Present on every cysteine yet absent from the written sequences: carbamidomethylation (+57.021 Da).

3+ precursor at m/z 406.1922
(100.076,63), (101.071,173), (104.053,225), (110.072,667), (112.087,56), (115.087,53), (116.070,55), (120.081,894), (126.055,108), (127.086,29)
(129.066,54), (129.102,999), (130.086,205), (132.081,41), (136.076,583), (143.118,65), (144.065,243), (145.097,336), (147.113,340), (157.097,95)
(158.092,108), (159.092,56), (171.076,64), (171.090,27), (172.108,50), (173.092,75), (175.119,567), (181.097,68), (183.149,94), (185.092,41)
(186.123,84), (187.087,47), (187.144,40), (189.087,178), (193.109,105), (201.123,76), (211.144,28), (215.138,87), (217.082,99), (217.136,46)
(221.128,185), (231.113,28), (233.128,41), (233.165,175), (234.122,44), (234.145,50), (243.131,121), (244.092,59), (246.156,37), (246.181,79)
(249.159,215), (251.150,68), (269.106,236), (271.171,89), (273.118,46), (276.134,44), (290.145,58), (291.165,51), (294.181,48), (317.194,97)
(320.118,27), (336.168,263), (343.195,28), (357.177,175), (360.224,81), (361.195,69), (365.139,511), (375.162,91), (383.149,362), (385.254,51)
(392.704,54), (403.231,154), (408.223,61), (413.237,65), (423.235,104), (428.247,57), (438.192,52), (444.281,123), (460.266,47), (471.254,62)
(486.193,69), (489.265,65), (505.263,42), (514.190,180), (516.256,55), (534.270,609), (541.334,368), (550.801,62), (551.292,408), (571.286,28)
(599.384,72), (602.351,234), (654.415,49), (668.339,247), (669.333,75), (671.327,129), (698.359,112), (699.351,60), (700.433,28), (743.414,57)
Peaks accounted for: y1 +R at 175.119, y2 +D at 290.145, y3 +L at 403.231, y4 +M at 534.270, y5 +H at 671.327, y5^2 at 336.168, b2 +DT at 217.082, y1-17 at 158.092, y2-17 at 273.118, y4-18 at 516.256, a2 at 189.087, imm. M at 104.053, imm. H at 110.072, imm. R-17 at 112.087
ID: DTTDLHMLDR
Probability correct: 99%
Other possibilities: none in contention
Mods: none
Formula: C49H81N15O19S
Calculated monoisotopic mass: 1215.5554 Da
Error: -0.5 ppm
Share of listed intensity explained: 22%
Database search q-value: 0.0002
Protein: Fe-S cluster assembly protein dre2 (dre2, Q871G3)
Position in protein: 54-63
Observed mass: 1215.555 Da

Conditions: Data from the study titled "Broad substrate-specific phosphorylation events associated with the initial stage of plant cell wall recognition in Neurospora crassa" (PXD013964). The sample under study is from Neurospora crassa. The sample: strain: FGSC 2489; genotype: wild type; medium: Vogel's salts, pre-grown on 2% sucrose; treatment: glucomannodextrins; dose: 2 mM; time: 2 minute. Peptides were generated by digestion with trypsin. Measurements were performed with Q Exactive as the instrument.